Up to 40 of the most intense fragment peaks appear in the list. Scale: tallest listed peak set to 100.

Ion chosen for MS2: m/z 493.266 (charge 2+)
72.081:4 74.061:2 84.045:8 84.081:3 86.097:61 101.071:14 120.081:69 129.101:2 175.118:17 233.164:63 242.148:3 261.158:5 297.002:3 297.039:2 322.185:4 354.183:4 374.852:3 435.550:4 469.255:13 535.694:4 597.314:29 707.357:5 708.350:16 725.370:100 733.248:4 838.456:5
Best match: FIQQFFR, confident
Chemical formula: C49H68N12O10
Explained intensity: 91%
Cleavages seen: 6 of 6
Measured neutral mass: 984.517 Da
Stretches of unproven order: none
Peak annotations: 175.118: y1, 322.185: y2, 469.255: y3, 597.314: y4, 725.370: y5, 838.456: y6, 261.158: b2, 708.350: y5-NH3, 233.164: a2, 242.148: internal IQ, 84.045: imm. Q-NH3, 86.097: imm. L/I, 101.071: imm. Q, 120.081: imm. F

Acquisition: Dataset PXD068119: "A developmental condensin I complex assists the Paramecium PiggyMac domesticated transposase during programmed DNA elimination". The sample comes from Paramecium tetraurelia. Cleaved with trypsin. Instrument: timsTOF Pro 2.